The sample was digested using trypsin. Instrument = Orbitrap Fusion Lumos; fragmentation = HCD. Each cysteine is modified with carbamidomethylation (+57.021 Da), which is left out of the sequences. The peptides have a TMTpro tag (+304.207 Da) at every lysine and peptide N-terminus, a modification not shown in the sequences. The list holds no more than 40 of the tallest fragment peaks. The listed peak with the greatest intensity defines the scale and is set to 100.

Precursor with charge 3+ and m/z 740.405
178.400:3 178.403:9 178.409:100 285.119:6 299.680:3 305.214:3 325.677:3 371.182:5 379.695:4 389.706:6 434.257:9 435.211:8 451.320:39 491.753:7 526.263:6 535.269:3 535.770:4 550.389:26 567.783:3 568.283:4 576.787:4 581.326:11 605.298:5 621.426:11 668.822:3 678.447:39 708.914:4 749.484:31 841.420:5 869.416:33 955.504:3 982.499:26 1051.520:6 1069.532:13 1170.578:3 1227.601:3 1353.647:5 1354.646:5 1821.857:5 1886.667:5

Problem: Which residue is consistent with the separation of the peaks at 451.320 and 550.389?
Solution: The difference is 99.069, which corresponds to valine (V), residue mass 99.068.

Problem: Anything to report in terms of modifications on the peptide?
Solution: Nope.

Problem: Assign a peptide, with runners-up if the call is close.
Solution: EFCQLSTGGSVAGAVK, probability 99%

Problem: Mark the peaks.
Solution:
y1: 451.32
y2: 550.39
y3: 621.43
y4: 678.45
y5: 749.48
b1: 434.26
b2: 581.33
b4: 869.42
b5: 982.50
b6: 1069.53
b7: 1170.58
b8: 1227.60
b6-H2O: 1051.52
b10-H2O: 1353.65
a4: 841.42
cleaved tag: 305.21
b10-H2O iso1: 1354.65

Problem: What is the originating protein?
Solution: Histone deacetylase 2 (HDAC2, Q92769), residues 109 to 124.